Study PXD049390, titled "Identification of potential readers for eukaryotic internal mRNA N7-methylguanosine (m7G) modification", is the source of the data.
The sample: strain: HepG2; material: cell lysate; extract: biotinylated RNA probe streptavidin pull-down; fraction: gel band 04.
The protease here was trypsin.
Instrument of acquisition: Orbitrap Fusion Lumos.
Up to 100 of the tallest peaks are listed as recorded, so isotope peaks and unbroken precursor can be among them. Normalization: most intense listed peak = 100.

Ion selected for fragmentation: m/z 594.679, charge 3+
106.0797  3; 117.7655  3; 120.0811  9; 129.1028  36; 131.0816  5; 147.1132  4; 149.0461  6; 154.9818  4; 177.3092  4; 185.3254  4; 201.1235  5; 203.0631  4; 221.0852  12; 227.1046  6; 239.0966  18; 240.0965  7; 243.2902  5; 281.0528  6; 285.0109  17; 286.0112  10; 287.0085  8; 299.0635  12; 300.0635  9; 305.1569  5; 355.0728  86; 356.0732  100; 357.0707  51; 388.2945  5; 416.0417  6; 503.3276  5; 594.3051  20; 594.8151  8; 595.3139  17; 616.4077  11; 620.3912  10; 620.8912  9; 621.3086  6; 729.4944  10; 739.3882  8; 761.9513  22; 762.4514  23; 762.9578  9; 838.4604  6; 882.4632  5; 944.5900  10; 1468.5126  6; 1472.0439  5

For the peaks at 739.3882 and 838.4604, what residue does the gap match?
Observed 99.0722, residue mass 99.0684, matched to valine (V).

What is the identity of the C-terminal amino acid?
Lysine [K].

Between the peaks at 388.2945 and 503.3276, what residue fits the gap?
Observed 115.0331, residue mass 115.0269, matched to aspartate (D).

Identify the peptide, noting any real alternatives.
MKGPEPVVSQIIDKLK 0.99

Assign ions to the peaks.
129.1028 (y1-H2O), 147.1132 (y1), 388.2945 (y3), 503.3276 (y4), 616.4077 (y5), 620.3912 (y11++), 620.8912 (y11++ 13C), 729.4944 (y6), 739.3882 (b7), 761.9513 (y14++), 762.4514 (y14++ 13C), 762.9578 (y14++ 13C2), 838.4604 (b8), 944.5900 (y8)